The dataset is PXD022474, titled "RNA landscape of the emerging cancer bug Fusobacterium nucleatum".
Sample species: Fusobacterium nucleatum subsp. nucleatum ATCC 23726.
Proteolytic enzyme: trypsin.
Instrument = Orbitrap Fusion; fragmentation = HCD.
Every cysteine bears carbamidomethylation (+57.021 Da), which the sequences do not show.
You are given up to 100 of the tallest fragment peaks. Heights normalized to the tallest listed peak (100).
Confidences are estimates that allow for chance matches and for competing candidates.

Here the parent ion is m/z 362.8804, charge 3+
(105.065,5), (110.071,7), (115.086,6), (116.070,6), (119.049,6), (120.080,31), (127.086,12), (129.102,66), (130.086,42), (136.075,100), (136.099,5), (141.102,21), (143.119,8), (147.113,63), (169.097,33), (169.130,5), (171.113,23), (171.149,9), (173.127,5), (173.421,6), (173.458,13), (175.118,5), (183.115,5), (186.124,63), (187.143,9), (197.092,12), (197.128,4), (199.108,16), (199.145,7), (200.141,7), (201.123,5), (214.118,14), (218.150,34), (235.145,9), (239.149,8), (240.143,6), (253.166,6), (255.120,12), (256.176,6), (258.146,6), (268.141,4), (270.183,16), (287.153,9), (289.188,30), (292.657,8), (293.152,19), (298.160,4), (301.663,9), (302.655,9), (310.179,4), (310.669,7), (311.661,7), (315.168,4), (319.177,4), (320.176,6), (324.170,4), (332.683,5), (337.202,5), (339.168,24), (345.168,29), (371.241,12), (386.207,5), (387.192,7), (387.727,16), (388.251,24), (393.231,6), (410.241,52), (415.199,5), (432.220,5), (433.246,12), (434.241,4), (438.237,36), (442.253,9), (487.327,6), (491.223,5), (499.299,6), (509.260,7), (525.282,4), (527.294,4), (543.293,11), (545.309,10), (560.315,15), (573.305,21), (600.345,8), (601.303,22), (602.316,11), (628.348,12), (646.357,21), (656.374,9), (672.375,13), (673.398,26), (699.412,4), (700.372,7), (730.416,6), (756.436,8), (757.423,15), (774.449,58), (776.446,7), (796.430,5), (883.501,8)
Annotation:
ion	m/z
y1	147.113
y4	560.315
y5	673.398
y5 2+	337.202
y6	774.449
y6 2+	387.727
b2	214.118
y1-H2O	129.102
y1-NH3	130.086
y2-H2O	258.146
y3-H2O	386.207
y4-NH3	543.293
y5-NH3	656.374
y6-H2O	756.436
y6-NH3	757.423
b2-NH3	197.092
a2	186.124
int. NVT	315.168
int. TLR	371.241
int. TLRQ	499.299
int. LRQE	527.294
Sequence: VNVTLRQEK
Match confidence: 0.99
PTMs: none
Formula: C46H83N15O15
Calculated mass: 1085.6193 Da
Intensity explained: 32%
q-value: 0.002
Neutral mass: 1085.619 Da
Residues whose order the peaks leave open: V1-N2, R6-E8